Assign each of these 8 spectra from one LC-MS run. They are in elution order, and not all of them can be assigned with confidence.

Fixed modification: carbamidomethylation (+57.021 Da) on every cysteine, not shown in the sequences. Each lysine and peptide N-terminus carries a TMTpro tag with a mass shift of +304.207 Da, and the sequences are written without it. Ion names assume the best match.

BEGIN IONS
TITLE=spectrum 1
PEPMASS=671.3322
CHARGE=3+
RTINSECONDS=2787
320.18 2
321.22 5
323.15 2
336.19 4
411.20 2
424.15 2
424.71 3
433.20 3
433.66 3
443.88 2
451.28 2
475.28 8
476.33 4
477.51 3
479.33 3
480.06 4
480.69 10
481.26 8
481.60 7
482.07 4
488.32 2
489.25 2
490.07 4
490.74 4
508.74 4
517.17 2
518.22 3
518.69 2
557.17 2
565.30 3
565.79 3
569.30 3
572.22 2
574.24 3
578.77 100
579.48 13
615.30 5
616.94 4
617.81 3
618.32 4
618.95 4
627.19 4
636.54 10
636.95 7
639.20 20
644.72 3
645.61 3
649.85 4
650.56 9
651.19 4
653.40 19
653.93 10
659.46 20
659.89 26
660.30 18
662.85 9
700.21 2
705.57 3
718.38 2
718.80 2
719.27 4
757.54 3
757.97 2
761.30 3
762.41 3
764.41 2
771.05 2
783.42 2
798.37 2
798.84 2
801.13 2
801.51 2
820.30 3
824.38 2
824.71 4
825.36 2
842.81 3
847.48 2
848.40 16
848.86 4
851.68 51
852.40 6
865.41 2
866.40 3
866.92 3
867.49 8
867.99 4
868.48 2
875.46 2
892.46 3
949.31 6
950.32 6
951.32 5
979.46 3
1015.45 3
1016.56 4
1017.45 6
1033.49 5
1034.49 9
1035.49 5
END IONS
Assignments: y4 (488.32); b2 (579.48); y7 (761.30); b4 (764.41); b5-NH3 (848.40); b5 (865.41); y8 (875.46); y10 (1033.49)
Possible identities:
1) NCQGTIGTNGSEAELR via the M+1 peak, probability 0.80

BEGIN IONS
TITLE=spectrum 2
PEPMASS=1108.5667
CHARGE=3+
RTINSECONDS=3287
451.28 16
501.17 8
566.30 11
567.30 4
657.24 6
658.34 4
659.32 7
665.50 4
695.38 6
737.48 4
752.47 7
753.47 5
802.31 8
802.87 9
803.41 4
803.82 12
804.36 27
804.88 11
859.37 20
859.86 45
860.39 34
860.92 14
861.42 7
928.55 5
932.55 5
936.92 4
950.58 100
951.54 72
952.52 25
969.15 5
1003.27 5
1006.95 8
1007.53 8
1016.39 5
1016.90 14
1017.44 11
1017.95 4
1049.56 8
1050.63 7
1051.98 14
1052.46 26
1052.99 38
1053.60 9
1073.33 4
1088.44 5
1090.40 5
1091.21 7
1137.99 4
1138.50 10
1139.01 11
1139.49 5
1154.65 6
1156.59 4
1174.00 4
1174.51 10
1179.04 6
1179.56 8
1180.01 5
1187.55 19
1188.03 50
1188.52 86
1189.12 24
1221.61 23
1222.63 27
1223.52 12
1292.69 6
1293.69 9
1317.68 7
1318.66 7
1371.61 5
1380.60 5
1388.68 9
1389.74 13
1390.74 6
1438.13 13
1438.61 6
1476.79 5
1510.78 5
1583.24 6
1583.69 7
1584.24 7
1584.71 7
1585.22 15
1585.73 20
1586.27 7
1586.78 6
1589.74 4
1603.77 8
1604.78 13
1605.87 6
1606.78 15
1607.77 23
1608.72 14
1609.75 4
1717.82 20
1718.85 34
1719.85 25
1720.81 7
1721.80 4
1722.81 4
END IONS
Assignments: y1 (451.28); y2 (566.30); y2 M+1 (567.30); b5 2+ (659.32); y3 (665.50); b1 (737.48); y4 (752.47); y4 M+1 (753.47); b8 2+ (802.87); y13 2+ (804.36); b9 2+ (859.86); y6-H2O (932.55); y6 (950.58); y6 M+1 (951.54); b12-H2O 2+ (1007.53); b12 2+ (1016.90); y7 (1049.56); b13 2+ (1052.46); b15 2+ (1138.50); b4 (1154.65); b16 2+ (1188.03); y9 (1221.61); y10 (1292.69); b5 (1317.68); b6 (1388.68); b8-H2O (1585.73); y13-NH3 (1589.74); b8 (1603.77); y13 (1606.78); b9 (1717.82)
Possible identities:
1) KCEQYASQNPGCAN(+0.98)GVPTSVDK, probability 0.90

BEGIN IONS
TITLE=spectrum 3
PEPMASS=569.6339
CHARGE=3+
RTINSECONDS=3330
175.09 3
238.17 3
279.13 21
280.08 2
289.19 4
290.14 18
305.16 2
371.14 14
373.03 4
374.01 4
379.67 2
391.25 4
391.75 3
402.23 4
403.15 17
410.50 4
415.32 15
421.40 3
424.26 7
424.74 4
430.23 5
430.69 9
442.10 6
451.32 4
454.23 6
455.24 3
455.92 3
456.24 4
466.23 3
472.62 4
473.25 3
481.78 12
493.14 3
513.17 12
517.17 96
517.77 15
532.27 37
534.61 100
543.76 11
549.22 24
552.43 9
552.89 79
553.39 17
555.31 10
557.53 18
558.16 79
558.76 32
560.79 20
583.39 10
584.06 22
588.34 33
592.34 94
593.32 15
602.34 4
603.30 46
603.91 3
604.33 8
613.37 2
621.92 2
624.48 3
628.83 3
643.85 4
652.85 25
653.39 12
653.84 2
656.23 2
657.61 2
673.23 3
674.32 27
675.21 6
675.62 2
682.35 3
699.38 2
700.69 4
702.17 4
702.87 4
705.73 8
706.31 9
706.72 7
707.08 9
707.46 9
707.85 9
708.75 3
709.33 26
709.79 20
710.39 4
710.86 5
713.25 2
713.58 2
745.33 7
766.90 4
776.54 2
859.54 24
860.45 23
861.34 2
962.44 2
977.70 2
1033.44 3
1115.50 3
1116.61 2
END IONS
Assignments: y1 (175.09); y2 (290.14); y3 (403.15); y8 2+ (430.69); y9 2+ (466.23); b7 2+ (481.78); b8 2+ (517.17); y4 (532.27); b9-H2O 2+ (543.76); y11-H2O 2+ (549.22); b9 2+ (552.89); y11 2+ (558.16); b10 2+ (588.34); b3 (592.34); b3 M+1 (593.32); y5 (603.30); b11 2+ (652.85); y6 (674.32); y6 M+1 (675.21); b12 2+ (709.33); y7 (745.33); b13 2+ (766.90); b5 (776.54); b7 (962.44); y11 (1115.50); y11 M+1 (1116.61)
Possible identities:
1) STVPSADAAAELN(+0.98)R, probability 0.95

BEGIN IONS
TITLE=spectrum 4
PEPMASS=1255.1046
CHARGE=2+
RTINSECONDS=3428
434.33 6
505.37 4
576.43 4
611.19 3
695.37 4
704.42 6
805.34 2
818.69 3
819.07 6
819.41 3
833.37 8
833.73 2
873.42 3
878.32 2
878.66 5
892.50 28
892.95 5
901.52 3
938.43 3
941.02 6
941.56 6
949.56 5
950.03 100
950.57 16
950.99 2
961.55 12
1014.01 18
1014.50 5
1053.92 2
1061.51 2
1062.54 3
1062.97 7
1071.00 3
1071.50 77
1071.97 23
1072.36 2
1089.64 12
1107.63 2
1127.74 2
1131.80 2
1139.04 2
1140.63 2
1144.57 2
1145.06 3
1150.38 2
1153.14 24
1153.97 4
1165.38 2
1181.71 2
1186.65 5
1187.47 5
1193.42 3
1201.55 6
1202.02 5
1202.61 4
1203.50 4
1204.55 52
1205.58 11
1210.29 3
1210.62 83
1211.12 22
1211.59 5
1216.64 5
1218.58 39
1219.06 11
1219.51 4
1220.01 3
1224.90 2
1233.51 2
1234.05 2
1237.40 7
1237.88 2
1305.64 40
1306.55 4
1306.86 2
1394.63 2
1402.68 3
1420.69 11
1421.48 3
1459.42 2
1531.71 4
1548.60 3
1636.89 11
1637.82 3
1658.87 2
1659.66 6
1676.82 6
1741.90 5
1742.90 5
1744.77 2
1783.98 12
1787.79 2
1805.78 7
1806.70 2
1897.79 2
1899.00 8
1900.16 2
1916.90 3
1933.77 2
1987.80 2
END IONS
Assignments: b1 (434.33); b2 (505.37); b3 (576.43); y5 (611.19); b4 (704.42); b5 (833.37); y7 (873.42); b10 2+ (892.50); b11 2+ (950.03); b6 (961.55); b12 2+ (1014.01); a7 (1061.51); b13 2+ (1071.97); b7 (1089.64); b14 2+ (1153.14); b8-H2O (1186.65); b8-NH3 (1187.47); b8 (1204.55); b8 M+1 (1205.58); b15 2+ (1210.62); y8 (1305.64); y8 M+1 (1306.55); y9-H2O (1402.68); y9 (1420.69); y10-NH3 (1531.71); b9 (1636.89); b9 M+1 (1637.82); y11-H2O (1658.87); y11 (1676.82); b10 (1783.98); y12-H2O (1787.79); y12 (1805.78); y12 M+1 (1806.70); b11 (1899.00); b11 M+1 (1900.16); y13-NH3 (1916.90)
Possible identities:
1) EAAQEQQDKFN(+0.98)QDYDA, probability 0.98

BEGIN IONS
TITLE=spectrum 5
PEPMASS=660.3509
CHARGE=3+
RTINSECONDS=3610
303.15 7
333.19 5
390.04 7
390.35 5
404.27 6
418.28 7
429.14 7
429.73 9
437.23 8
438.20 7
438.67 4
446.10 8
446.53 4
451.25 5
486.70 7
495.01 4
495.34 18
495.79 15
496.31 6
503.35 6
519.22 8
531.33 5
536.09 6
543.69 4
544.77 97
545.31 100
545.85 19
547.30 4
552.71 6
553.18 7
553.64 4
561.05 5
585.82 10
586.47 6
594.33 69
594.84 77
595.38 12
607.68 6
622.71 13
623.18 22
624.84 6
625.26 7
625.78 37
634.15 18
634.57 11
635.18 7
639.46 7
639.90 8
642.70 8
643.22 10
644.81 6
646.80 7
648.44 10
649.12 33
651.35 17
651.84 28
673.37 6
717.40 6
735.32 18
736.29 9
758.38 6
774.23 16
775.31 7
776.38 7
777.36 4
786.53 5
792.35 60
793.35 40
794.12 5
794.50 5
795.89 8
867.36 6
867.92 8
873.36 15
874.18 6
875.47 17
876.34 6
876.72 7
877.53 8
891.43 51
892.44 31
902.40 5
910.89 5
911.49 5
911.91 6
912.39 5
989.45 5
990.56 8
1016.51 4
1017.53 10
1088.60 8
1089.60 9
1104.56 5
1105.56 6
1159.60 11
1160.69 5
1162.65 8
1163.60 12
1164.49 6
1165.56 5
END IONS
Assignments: y3 (333.19); b1 (404.27); y10 2+ (495.79); b2 (503.35); y5 (519.22); b8 2+ (545.31); b9 2+ (594.84); b10 2+ (623.18); y6 (634.15); y7 (735.32); y7 M+1 (736.29); b5-H2O (758.38); b5 (776.38); b5 M+1 (777.36); y8 (792.35); y8 M+1 (793.35); b13 2+ (795.89); b15 2+ (867.92); y9-H2O (873.36); y9-H2O M+1 (874.18); b6 (875.47); b6 M+1 (876.34); y9 (891.43); y9 M+1 (892.44); y10 (990.56); b8 (1088.60); y11 (1104.56)
Possible identities:
1) VVN(+0.98)GTVNVVGTDEGSAR, probability 0.95

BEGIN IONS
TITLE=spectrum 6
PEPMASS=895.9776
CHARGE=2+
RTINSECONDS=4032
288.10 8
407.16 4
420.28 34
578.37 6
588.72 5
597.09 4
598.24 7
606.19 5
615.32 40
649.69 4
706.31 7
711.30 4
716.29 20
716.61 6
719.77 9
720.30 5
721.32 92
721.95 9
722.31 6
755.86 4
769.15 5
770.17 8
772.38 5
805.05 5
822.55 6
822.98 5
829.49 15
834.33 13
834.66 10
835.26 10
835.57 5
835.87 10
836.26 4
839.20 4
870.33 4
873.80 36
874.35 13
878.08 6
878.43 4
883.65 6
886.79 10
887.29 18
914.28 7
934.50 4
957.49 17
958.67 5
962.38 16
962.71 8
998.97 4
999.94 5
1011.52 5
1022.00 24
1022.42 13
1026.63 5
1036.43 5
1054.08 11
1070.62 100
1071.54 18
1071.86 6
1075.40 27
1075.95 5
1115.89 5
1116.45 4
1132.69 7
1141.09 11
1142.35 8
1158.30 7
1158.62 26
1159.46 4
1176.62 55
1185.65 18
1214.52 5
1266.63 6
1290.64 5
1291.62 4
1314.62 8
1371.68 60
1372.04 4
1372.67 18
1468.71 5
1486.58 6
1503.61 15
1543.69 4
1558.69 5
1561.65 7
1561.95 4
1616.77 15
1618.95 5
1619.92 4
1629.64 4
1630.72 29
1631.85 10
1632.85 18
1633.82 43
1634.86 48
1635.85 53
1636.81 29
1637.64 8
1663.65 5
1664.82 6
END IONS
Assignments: y2 (288.10); b1 (420.28); a3 (578.37); y5-NH3 (598.24); b3 (606.19); y5 (615.32); y6 (716.29); b4 (721.32); y7 (829.49); b5 (834.33); precursor-H2O 2+ (886.79); y8 (957.49); y8 M+1 (958.67); b6 (962.38); y9 (1070.62); y9 M+1 (1071.54); b7 (1075.40); b8-H2O (1158.62); b8 (1176.62); y10 (1185.65); y11 (1314.62); y12 (1371.68); b11 (1503.61); b12 (1616.77)
Possible identities:
1) N(+0.98)GEDLQLTPTELR, probability 0.99

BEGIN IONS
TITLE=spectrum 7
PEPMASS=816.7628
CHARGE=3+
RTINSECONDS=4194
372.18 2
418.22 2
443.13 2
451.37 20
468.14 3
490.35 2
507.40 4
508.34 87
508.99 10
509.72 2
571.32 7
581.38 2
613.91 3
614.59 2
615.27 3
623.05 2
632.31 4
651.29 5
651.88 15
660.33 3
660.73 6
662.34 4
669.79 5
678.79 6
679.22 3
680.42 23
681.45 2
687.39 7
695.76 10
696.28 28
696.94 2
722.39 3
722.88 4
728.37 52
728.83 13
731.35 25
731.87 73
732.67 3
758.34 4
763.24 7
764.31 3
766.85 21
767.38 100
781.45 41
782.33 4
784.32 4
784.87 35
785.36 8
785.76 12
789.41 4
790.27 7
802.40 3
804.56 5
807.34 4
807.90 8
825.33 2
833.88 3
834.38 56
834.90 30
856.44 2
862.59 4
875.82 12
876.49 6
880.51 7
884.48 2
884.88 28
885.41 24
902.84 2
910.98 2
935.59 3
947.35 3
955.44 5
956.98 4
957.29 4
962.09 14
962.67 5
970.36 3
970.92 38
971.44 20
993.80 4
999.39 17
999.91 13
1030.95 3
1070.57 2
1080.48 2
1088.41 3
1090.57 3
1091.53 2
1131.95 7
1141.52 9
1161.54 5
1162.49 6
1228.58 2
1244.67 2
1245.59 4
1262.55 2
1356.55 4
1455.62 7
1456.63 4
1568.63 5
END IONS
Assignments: y1 (451.37); b2 (507.40); y2 (508.34); y4 (680.42); y4 M+1 (681.45); b11 2+ (728.37); y5 (781.45); y5 M+1 (782.33); b12 2+ (784.87); b13 2+ (834.38); b5 (856.44); b14-H2O 2+ (875.82); y6 (880.51); b14 2+ (884.88); b6 (955.44); b16-H2O 2+ (962.09); b16 2+ (970.92); b17 2+ (999.39); b7 (1070.57); b8 (1141.52); b9 (1228.58); b10 (1356.55); b11 (1455.62); b11 M+1 (1456.63)
Possible identities:
1) DSGYEVDASQVLVTN(+0.98)GGK, probability 0.95

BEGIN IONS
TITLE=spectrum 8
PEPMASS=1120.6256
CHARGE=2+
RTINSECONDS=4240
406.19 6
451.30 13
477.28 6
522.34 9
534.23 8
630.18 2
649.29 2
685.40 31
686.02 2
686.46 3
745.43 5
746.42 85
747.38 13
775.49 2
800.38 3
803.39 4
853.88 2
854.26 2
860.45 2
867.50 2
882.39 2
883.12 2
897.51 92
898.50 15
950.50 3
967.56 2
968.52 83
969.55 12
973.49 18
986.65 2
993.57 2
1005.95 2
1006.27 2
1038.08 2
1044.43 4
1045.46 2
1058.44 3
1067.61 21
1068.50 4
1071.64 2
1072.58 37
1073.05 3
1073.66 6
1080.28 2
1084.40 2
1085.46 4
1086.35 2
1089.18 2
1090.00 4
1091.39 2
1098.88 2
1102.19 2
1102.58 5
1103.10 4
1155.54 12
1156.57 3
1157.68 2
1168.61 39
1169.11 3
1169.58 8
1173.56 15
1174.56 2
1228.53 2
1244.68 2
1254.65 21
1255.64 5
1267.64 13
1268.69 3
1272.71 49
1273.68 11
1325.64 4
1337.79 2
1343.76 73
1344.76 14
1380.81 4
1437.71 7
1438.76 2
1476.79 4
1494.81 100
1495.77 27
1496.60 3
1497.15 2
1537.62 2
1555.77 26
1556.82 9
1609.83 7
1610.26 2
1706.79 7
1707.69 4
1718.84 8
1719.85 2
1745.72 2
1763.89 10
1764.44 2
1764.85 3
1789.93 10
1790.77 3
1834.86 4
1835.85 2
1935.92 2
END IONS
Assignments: b1 (406.19); y1 (451.30); b2 (477.28); y2 (522.34); b3 (534.23); y3 (685.40); b5 (746.42); b5 M+1 (747.38); a6 (775.49); y4 (800.38); b6 (803.39); b7 (860.45); y5 (897.51); y5 M+1 (898.50); y6-H2O (950.50); y6 (968.52); y6 M+1 (969.55); b8 (973.49); y7 (1067.61); y7 M+1 (1068.50); b9 (1072.58); b10-H2O (1155.54); y8 (1168.61); b10 (1173.56); b10 M+1 (1174.56); a11 (1244.68); b11-H2O (1254.65); y9 (1267.64); y9 M+1 (1268.69); b11 (1272.71); b11 M+1 (1273.68); b12-H2O (1325.64); b12 (1343.76); b12 M+1 (1344.76); y10 (1380.81); y12-H2O (1476.79); y12 (1494.81); y12 M+1 (1495.77); b14 (1555.77); b14 M+1 (1556.82); y13 (1609.83); b15 (1718.84); b15 M+1 (1719.85); y15 (1763.89); b16 (1789.93); b16 M+1 (1790.77)
Possible identities:
1) TAGPN(+0.98)GGLVTVAPDYAK, probability 0.98

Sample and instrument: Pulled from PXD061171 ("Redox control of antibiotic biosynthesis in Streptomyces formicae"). Source organism: Streptomyces formicae. Experimental condition: material: whole-cell biomass; medium: SFM agar; time: 5 days growth. The digestion used trypsin. The peptide ions were fragmented by CID; the mass spectrometer was Orbitrap Eclipse. Low-resolution MS/MS; allow 0.5 m/z on fragment masses.